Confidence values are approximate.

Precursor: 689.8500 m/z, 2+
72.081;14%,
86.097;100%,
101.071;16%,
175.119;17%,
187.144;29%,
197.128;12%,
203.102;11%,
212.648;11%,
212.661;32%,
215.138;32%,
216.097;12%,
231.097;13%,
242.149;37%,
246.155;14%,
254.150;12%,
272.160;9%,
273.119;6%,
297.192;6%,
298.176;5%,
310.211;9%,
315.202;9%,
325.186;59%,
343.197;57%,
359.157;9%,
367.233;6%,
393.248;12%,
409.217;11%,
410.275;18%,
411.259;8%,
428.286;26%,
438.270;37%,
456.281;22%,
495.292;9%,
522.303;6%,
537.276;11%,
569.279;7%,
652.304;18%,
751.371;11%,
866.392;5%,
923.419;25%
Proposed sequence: AGLTLGDVDQYAR (99%)
Mods: none
Explained intensity: 79%
Backbone bonds with an ion: 10 of 12
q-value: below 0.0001
Protein: Ribose-5-phosphate isomerase (CNAG_01395, J9VJV4)
Neutral mass: 1377.685 Da
Order not fixed by the main ion series: A1-L3
Annotated peaks: 175.119 = y1, 246.155 = y2, 409.217 = y3, 537.276 = y4, 652.304 = y5, 751.371 = y6, 866.392 = y7, 923.419 = y8, 569.279 = y10^2, 242.149 = b3, 343.197 = b4, 456.281 = b5, 325.186 = b4-H2O, 438.270 = b5-H2O, 495.292 = b6-H2O, 101.071 = a2, 315.202 = a4, 428.286 = a5, 187.144 = internal LT-CO, 197.128 = internal LT-H2O, 215.138 = internal LT, 254.150 = internal GLT-H2O, 272.160 = internal GLT, 72.081 = imm(V), 86.097 = imm(L/I)

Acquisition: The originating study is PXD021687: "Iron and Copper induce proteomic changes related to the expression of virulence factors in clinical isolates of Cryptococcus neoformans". The material is from Cryptococcus neoformans VNI. The proteins were cleaved with trypsin. The mass spectrometer was Q Exactive HF.